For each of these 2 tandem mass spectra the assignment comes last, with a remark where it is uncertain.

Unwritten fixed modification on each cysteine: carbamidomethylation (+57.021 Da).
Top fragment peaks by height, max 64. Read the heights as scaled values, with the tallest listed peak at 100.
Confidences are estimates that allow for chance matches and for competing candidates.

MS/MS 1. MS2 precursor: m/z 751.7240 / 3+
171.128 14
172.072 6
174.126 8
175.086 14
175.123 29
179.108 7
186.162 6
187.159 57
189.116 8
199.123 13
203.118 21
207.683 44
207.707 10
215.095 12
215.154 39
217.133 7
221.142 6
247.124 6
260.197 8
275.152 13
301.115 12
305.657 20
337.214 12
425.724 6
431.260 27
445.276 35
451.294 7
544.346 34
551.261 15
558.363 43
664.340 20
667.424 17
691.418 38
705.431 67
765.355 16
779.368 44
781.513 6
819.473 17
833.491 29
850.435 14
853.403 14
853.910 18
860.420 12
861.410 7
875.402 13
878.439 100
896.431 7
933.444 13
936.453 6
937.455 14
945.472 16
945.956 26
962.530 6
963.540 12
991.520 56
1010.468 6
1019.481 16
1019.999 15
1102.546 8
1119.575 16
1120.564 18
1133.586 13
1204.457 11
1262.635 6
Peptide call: none found
Neutral mass: 2252.150 Da

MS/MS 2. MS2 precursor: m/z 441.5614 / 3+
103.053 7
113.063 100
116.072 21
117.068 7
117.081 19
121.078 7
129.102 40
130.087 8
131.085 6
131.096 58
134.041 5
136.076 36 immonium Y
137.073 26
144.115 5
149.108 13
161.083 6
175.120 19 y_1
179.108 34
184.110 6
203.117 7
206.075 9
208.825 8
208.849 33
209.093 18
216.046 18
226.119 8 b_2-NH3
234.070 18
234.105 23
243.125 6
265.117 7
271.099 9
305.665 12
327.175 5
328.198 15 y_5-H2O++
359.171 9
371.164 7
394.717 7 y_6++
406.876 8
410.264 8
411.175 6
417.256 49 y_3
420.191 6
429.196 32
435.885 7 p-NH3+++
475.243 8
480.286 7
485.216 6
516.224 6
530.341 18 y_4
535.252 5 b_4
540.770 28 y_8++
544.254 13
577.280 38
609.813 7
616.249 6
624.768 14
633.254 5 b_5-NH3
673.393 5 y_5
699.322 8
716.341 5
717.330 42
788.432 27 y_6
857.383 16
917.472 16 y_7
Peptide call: NKYEDE(me)INKR [probable]
Modifications: methylation on E6; Calculated monoisotopic mass: 1321.6626 Da; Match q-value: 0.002; Neutral mass: 1321.662 Da; Order not fixed by the main ion series: N1-K2, N8-K9

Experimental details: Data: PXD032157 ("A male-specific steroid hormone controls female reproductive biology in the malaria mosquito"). Biological source: Anopheles gambiae str. PEST. The study asks which steroid hormones control female post-mating biology in Anopheles gambiae and identifies a male-specific ecdysteroid (3D20E) and its activating phosphatase. For proteomics, 15N-labelled virgin females were mated to unlabelled males, and female atria were collected at 3, 12 and 24 hours post-mating, alongside virgin atria and virgin male accessory glands, to identify male ejaculate proteins. Soluble (supernatant) and insoluble (pellet) fractions were analysed separately. The sample: material: female atrium (lower reproductive tract); treatment: none (virgin female); extract: pellet (insoluble fraction). Proteins were digested with trypsin. MS/MS on Q Exactive HF, fragmentation by HCD.